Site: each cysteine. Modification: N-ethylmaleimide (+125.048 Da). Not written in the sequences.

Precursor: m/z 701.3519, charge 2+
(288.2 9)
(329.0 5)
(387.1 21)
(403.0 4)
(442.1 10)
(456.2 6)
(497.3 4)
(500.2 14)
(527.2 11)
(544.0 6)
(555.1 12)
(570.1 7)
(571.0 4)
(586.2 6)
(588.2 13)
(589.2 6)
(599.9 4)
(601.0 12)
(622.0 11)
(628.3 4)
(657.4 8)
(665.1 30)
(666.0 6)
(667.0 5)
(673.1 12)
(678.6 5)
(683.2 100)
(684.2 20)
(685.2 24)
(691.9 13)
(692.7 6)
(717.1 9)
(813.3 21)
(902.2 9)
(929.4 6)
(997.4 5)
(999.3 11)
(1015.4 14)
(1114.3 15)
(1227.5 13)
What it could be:
- SAEDGEQGQIVIR 0.99
Calculated monoisotopic mass: 1400.6896 Da | Intensity explained: 36% | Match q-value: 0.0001 | Order taken from the database: S1-D4, G5-E6
Peaks accounted for: 288.2 = y2, 387.1 = y3, 500.2 = y4, 628.3 = y5, 685.2 = y6, 813.3 = y7, 999.3 = y9, 403.0 = b4, 717.1 = b7, 902.2 = b9, 1015.4 = b10, 1227.5 = b12, 442.1 = b5-H2O, 997.4 = b10-H2O, 1114.3 = b11 or y10

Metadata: Digestion of the proteins employed trypsin. Fragmentation was carried out by CID, with Orbitrap Fusion Lumos as the instrument. Fragment m/z values are accurate only to about 0.5.